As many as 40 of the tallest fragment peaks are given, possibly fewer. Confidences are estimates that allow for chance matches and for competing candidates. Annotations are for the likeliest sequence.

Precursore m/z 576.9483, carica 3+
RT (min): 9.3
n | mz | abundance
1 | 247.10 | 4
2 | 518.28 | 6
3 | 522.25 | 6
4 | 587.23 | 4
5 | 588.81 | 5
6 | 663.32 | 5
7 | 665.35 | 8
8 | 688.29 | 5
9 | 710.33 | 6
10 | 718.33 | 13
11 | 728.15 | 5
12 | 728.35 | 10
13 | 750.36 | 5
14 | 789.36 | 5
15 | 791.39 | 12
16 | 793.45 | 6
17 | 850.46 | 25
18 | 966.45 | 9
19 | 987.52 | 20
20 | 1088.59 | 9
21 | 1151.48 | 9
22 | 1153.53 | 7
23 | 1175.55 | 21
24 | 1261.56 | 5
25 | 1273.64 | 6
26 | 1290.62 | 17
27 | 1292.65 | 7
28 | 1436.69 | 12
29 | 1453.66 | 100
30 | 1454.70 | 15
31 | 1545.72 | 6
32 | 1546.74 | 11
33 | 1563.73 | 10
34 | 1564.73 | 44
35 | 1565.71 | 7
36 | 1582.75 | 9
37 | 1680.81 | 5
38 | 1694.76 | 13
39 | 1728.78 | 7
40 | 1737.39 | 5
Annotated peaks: 518.28 [y5] | 665.35 [y6 +F] | 793.45 [y7 +K] | 850.46 [y8 +G] | 987.52 [y9 +H] | 1290.62 [y12 +DST] | 791.39 [y14^2+ +QY] | 718.33 [y13-H2O^2+] | 1563.73 [y14-H2O] | 1564.73 [y14-NH3]
Best hit: FQYDSTHGKFNGTVK
Certainty: very high
Modified residues: none; Elemental formula: C78H113N21O24; Cleavages seen: 7 of 14; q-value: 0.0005; Observed mass: 1727.823 Da; Order not shown by the fragments: Q2-Y3, D4-T6, N11-K15

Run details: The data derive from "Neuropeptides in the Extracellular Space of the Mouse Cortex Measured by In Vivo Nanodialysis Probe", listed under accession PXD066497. Sample organism: Mus musculus. These are peptides measured without any protease digest. What were the spectra measured on? timsTOF Pro.